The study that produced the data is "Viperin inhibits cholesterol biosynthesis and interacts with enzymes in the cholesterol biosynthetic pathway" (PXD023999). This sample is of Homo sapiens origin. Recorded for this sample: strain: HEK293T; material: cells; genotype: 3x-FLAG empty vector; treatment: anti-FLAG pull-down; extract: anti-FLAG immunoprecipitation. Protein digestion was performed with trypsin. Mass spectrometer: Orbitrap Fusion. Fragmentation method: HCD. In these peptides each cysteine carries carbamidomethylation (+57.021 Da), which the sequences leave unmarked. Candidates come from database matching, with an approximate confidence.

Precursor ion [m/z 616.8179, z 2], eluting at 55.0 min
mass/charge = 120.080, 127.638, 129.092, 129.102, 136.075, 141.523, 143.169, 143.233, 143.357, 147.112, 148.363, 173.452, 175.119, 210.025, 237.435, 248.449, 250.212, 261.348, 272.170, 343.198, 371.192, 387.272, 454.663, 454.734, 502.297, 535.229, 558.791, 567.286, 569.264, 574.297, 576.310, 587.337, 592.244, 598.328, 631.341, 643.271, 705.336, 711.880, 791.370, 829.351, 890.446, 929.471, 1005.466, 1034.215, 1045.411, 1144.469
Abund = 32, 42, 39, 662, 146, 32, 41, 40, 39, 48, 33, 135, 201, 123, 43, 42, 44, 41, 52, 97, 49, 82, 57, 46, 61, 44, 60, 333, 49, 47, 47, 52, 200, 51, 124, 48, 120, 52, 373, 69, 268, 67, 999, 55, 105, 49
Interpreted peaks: y1+ (175.119), y3+ (387.272), y4+ (502.297), y5+ (631.341), y6+ (791.370), y7+ (890.446), y8+ (1005.466), y9++ (567.286), b3+ (343.198)
Best match: VKDVCEDLVR
Estimated confidence: secure
Alternatives: none
PTMs: only the fixed ones
Mass error: -1.5 ppm
Explained intensity: 47%
Backbone bonds with an ion: 8 of 9
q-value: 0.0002
Source protein: DNA-directed RNA polymerase III subunit RPC2 (POLR3B, Q9NW08)
Taxon: Homo sapiens
Precursor neutral mass: 1231.621 Da